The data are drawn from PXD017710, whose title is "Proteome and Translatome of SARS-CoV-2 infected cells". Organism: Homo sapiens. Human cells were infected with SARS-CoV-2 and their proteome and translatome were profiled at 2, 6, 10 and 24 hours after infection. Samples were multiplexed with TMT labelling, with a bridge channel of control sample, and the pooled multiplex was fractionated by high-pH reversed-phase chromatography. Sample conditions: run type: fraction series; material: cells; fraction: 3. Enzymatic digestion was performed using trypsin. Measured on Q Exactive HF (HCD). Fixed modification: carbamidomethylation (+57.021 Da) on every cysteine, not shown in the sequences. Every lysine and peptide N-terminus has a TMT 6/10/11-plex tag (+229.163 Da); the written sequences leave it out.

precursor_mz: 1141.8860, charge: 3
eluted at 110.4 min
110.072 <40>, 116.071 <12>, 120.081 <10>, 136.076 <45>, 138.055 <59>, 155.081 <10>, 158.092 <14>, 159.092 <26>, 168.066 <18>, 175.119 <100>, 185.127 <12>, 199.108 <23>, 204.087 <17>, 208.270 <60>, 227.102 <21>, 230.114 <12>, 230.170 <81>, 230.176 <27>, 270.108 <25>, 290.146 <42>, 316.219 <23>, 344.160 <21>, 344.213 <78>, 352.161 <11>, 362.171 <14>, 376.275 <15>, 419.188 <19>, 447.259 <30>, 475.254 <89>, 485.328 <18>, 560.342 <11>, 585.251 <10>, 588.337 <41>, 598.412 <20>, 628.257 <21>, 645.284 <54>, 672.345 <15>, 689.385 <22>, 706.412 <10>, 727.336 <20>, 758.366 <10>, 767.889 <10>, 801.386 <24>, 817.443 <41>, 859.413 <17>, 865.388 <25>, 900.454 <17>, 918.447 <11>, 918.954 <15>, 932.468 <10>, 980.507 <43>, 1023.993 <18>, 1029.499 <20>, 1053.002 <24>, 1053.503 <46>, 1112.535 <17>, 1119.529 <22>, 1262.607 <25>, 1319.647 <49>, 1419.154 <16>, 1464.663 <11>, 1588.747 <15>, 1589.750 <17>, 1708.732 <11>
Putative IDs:
#1 NMITQYWPDRETAPGDISPYTIPEEDR	high
Error: +2.0 ppm
Cleavages seen: 16 of 26
Protein match: Importin-7 (IPO7, O95373)
Position in protein: 62-88
Ions assigned: 175.12 = y1, 475.25 = b2, 230.17 = tag ion, 344.21 = b1, 645.28 = y5, 1319.65 = y11, 1053.50 = b16 2+ isotope, 136.08 = immonium Y, 980.51 = b6, 290.15 = y2, 817.44 = b5, 588.34 = b3, 447.26 = a2, 159.09 = immonium W, 270.11 = internal PGD, 1053.00 = b16 2+, 199.11 = internal PE-CO, 316.22 = a1, 1119.53 = y9, 689.39 = b4, 344.16 = internal PYT-H2O, 227.10 = internal PE, 628.26 = y5-NH3, 419.19 = y3, 1589.75 = y14 isotope, 859.41 = y7, 1588.75 = y14, 918.95 = b13 2+ isotope, 362.17 = internal PYT, 158.09 = y1-NH3, 230.11 = internal TQ, 560.34 = a3, 918.45 = b13 2+, 758.37 = y6, 767.89 = b10 2+, 155.08 = internal PG